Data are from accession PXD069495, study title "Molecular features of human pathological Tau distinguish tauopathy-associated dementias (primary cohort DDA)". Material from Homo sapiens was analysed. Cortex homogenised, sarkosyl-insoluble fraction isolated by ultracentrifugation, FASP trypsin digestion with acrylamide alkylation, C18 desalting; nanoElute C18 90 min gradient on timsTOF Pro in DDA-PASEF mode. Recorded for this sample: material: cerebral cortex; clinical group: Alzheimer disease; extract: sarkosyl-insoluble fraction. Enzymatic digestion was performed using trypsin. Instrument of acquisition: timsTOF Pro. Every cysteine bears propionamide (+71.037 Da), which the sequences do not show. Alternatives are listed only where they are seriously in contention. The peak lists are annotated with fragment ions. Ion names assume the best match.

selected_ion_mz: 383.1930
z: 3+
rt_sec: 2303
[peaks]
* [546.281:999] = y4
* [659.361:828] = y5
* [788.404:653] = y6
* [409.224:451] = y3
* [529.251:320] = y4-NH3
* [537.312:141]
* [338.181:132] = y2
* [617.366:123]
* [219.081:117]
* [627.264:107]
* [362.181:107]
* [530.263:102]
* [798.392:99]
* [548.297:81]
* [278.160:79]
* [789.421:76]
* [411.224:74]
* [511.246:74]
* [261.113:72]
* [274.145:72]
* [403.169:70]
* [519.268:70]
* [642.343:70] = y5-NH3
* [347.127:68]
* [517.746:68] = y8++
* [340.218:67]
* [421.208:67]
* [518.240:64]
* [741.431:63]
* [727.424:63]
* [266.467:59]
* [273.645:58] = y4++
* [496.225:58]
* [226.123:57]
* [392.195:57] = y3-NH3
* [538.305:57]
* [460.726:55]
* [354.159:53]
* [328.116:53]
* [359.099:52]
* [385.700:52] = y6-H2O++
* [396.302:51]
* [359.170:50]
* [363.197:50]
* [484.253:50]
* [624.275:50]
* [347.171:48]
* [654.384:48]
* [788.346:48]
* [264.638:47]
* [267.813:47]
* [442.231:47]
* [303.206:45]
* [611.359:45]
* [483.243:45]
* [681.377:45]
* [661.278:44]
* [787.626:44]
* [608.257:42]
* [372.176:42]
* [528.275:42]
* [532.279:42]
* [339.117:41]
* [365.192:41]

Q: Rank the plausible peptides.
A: LDMEIHAYR 99%

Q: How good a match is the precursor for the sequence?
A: m/z (calc) = 383.1903; error = +7.0 ppm.

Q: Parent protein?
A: Prelamin-A/C (LMNA, P02545), residues 369 to 377.

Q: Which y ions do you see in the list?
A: y2, y3, y4, y5, y6 and y8.

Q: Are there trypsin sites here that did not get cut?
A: Zero.